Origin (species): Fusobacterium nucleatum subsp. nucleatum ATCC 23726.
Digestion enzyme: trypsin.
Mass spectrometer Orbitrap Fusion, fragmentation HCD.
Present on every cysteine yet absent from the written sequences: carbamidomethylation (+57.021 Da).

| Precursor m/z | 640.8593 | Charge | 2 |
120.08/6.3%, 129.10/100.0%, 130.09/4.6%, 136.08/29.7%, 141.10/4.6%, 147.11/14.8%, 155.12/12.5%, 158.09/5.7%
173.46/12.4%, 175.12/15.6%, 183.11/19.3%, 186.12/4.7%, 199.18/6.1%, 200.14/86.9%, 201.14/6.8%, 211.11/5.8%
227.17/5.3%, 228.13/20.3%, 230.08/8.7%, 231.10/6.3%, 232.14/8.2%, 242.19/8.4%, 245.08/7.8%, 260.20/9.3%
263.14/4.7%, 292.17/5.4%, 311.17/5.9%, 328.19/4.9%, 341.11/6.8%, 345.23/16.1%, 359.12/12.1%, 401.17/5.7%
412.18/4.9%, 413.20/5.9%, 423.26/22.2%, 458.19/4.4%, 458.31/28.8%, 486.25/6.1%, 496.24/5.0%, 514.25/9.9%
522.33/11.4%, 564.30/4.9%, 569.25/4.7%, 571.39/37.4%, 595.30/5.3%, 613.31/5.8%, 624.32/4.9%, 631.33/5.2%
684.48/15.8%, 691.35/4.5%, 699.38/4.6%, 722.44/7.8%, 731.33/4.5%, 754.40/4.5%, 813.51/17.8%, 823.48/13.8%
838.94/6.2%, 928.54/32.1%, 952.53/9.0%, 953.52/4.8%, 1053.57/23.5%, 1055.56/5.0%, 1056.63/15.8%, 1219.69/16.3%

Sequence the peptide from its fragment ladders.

The 2+ precursor at m/z 640.8593 corresponds to a neutral mass of 1279.704 Da.

Series: y; read from: C-terminus; start: water plus a proton (19.018):
y1 147.11: +128.09 = K
y2 260.20: +113.09 = L/I
y3 423.26: +163.06 = Y
y4 522.33: +99.07 = V
y6 722.44: +200.11 = a gap (could be L/I + S, or T + V, in either order)
y7 823.48: +101.04 = T
y8 952.53: +129.05 = E
y9 1053.57: +101.04 = T
End of the y ladder to MH+: 227.14 = a gap (could be A + R, or L/I + N, or Q + V, in either order)

What the steps support is <gap 227.14>TET<gap 200.11>VYLK; they leave the rest open. L = Leu or Ile.

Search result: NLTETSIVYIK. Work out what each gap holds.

227.14: NL, 227.127 by calculation
200.11: SI, 200.116 by calculation
Whole peptide: calculated 1279.702 Da, measured 1279.704.

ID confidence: 0.99
Labelled peaks: 129.10 -> y1-H2O | 200.14 -> a2 | 136.08 -> immonium Y | 1053.57 -> y9 | 423.26 -> y3 | 228.13 -> b2 | 147.11 -> y1 | 823.48 -> y7 | 522.33 -> y4 | 260.20 -> y2 | 952.53 -> y8 | 242.19 -> y2-H2O | 722.44 -> y6 | 311.17 -> b3-H2O | 211.11 -> b2-NH3 | 130.09 -> y1-NH3